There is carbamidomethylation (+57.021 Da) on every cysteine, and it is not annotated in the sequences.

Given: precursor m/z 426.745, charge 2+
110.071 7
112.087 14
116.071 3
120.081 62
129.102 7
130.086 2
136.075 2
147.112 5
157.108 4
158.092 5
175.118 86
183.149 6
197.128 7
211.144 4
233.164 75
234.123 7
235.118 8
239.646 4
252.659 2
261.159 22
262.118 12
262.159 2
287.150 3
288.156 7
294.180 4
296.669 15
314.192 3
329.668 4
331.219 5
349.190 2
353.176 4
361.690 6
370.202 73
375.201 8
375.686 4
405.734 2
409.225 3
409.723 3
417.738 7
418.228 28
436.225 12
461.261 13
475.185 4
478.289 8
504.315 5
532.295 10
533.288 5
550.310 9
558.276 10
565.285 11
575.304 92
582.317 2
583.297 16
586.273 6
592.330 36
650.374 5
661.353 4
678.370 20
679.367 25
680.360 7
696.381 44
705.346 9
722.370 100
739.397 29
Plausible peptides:
* IFNFRR [98%]
Modifications: none | Molecular formula: C40H61N13O8 | Theoretical neutral mass: 851.4766 Da | Intensity explained: 75% | Protein match: Polyunsaturated fatty acid lipoxygenase ALOX15B (ALOX15B, O15296) | Protein's organism: Homo sapiens
Matched peaks: 175.118 = y1, 331.219 = y2, 478.289 = y3, 592.330 = y4, 296.669 = y4(2+), 739.397 = y5, 370.202 = y5(2+), 261.159 = b2, 375.201 = b3, 678.370 = b5, 157.108 = y1-H2O, 158.092 = y1-NH3, 314.192 = y2-NH3, 461.261 = y3-NH3, 575.304 = y4-NH3, 288.156 = y4-NH3(2+), 722.370 = y5-NH3, 361.690 = y5-NH3(2+), 233.164 = a2, 650.374 = a5, 417.738 = precursor-H2O(2+), 418.228 = precursor-NH3(2+), 234.123 = int. FN-CO, 262.118 = int. FN, 565.285 = int. FNFR, 112.087 = Imm-R-NH3, 120.081 = Imm-F

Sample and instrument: Species: Homo sapiens. Enzyme used for proteolysis: trypsin. The method of fragmentation was HCD.